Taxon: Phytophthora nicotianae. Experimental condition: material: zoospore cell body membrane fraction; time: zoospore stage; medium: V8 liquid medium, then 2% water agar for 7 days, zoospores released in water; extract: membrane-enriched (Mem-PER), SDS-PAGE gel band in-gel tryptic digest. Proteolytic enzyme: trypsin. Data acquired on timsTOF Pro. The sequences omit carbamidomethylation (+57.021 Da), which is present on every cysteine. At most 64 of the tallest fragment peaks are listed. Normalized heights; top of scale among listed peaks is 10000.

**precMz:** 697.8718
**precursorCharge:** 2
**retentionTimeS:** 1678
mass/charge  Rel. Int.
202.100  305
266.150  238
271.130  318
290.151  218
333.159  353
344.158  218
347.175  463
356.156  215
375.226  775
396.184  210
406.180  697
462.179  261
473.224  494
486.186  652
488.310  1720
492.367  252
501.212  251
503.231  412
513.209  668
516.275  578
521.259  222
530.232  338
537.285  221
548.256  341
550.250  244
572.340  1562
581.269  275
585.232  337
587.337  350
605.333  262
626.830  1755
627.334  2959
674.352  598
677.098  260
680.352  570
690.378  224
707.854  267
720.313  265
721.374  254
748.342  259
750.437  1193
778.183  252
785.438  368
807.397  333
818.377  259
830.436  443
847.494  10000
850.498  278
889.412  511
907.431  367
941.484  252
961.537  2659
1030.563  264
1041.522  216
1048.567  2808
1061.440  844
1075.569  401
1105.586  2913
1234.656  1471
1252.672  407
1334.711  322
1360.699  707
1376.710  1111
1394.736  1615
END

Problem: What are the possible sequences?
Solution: AAFGSNPYVIVEK
Conf.: 0.99
Competing matches: nothing close

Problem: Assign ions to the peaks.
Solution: 375.23: y3 +VEK | 488.31: y4 +I | 750.44: y6 +YV | 847.49: y7 +P | 961.54: y8 +N | 1048.57: y9 +S | 1105.59: y10 +G | 1252.67: y11 +F | 626.83: y11++ | 290.15: b3 +AAF | 347.18: b4 +G | 548.26: b6 +SN | 907.43: b9 +PYV | 1030.56: y9-H2O | 516.28: y9-NH3++ | 1234.66: y11-H2O | 530.23: b6-H2O | 889.41: b9-H2O | 1394.74: prec | 356.16: int(GSNP)

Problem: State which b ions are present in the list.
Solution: b3, b4, b6 and b9.

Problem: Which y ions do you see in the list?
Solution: y3, y4, y6, y7, y8, y9, y10 and y11.